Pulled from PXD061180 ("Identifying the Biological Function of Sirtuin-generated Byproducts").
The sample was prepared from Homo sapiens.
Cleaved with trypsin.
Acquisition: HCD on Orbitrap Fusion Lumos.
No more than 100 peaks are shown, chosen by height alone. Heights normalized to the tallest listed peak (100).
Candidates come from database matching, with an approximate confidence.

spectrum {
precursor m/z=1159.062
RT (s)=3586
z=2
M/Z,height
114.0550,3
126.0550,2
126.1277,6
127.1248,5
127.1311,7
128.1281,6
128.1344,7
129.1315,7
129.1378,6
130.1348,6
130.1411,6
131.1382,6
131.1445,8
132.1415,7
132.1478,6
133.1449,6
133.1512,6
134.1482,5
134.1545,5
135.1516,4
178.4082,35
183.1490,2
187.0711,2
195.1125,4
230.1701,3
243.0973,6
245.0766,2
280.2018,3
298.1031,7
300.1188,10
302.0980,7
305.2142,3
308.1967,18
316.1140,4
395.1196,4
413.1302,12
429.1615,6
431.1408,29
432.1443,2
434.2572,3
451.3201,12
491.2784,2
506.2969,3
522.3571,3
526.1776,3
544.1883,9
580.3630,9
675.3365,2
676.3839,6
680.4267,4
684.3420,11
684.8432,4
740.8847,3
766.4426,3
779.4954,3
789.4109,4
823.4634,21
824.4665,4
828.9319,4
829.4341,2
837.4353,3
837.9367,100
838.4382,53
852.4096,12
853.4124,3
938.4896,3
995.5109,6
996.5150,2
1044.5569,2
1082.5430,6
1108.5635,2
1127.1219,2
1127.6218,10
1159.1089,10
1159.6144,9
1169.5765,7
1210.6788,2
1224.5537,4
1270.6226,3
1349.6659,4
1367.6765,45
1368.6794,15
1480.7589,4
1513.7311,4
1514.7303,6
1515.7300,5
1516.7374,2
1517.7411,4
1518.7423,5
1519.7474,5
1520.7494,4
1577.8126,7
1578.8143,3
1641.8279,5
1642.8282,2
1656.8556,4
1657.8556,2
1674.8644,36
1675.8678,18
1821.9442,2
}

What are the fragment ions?
114.0550	b1
126.1277	reporter
127.1248	reporter
127.1311	reporter
128.1281	reporter
128.1344	reporter
129.1315	reporter
129.1378	reporter
130.1348	reporter
130.1411	reporter
131.1382	reporter
131.1445	reporter
132.1415	reporter
132.1478	reporter
133.1449	reporter
133.1512	reporter
134.1482	reporter
134.1545	reporter
135.1516	reporter
187.0711	internal EG
195.1125	internal PP
243.0973	b2
245.0766	internal ED
298.1031	internal EGE-H2O
300.1188	b3
302.0980	internal GED
305.2142	whole tag
308.1967	internal PPL
316.1140	internal EGE
429.1615	b4
431.1408	internal EGED
432.1443	internal EGED isotope
451.3201	y1
506.2969	internal PPLPT
526.1776	b5-H2O
544.1883	b5
580.3630	y2
675.3365	y10-H2O^2
684.3420	y10^2
684.8432	y10^2 isotope
740.8847	y11^2
766.4426	y3
789.4109	y12^2
823.4634	y4
824.4665	y4 isotope
828.9319	y13-H2O^2
829.4341	y13-H2O^2 isotope
837.9367	y13^2
838.4382	y13^2 isotope
938.4896	y5
995.5109	y6
996.5150	y6 isotope
1082.5430	y7
1169.5765	y8
1270.6226	y9
1349.6659	y10-H2O
1367.6765	y10
1368.6794	y10 isotope
1480.7589	y11
1577.8126	y12
1578.8143	y12 isotope
1656.8556	y13-H2O
1657.8556	y13-H2O isotope
1674.8644	y13
1675.8678	y13 isotope

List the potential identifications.
[Acetyl]-AEGEDVPPLPTSSGDGWEK[TMTpro] - firm